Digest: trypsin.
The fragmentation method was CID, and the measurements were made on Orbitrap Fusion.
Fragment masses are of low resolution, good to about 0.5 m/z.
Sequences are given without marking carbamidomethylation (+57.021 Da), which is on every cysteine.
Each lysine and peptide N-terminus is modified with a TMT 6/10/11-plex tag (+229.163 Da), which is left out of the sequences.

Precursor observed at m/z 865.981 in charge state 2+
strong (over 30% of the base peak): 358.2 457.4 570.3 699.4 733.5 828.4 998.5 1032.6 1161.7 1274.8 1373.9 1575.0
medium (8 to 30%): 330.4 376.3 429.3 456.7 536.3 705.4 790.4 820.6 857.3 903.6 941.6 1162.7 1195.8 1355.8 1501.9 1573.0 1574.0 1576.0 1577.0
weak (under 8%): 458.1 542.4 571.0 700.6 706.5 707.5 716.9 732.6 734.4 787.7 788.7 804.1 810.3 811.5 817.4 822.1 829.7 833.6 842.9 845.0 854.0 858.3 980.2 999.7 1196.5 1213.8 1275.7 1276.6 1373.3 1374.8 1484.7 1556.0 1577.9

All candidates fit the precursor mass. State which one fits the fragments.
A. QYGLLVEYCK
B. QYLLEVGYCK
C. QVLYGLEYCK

Select C (QVLYGLEYCK). Count of matched b and y ions: 11 for A, 8 for B and 18 for C.

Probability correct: 0.99
Peaks accounted for:
- 330.4: a1
- 358.2: b1
- 376.3: y1
- 429.3: a2
- 457.4: b2
- 536.3: y2
- 542.4: a3
- 570.3: b3
- 699.4: y3
- 705.4: a4
- 733.5: b4
- 734.4: b4 iso1
- 790.4: b5
- 810.3: y4-H2O
- 811.5: y4-NH3
- 828.4: y4
- 857.3: p-H2O^2+
- 903.6: b6
- 941.6: y5
- 998.5: y6
- 999.7: y6 iso1
- 1032.6: b7
- 1161.7: y7
- 1162.7: y7 iso1
- 1195.8: b8
- 1274.8: y8
- 1275.7: y8 iso1
- 1355.8: b9
- 1373.9: y9
- 1374.8: y9 iso1